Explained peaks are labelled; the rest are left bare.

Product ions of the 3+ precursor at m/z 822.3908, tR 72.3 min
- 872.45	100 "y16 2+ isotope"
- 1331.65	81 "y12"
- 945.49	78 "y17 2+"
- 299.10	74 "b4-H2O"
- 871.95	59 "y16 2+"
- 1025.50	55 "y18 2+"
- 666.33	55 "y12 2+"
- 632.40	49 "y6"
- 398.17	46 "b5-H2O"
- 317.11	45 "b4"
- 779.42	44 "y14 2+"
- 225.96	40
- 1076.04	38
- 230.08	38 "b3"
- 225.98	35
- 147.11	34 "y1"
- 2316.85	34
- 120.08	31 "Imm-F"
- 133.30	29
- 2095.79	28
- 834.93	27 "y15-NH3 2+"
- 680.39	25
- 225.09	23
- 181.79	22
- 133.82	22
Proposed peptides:
* DGGSVC[Carbamidomethyl]FGQLLGMC[Carbamidomethyl]DHVSLTLAK (prob. 90%)
Modifications: carbamidomethylation on C6 and carbamidomethylation on C14
Intensity explained: 73%
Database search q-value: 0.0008
Order not shown by the fragments: D1-G3, G8-Q9, G12-V17, S18-A22

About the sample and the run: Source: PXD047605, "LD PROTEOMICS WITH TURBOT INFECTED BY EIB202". Sample: Scophthalmus maximus. Sample details: material: liver lipid droplets; time: 48 hours post-injection; treatment: PBS injection (control). Proteins were proteolysed with trypsin. Note that the data were acquired on Q Exactive HF with HCD fragmentation.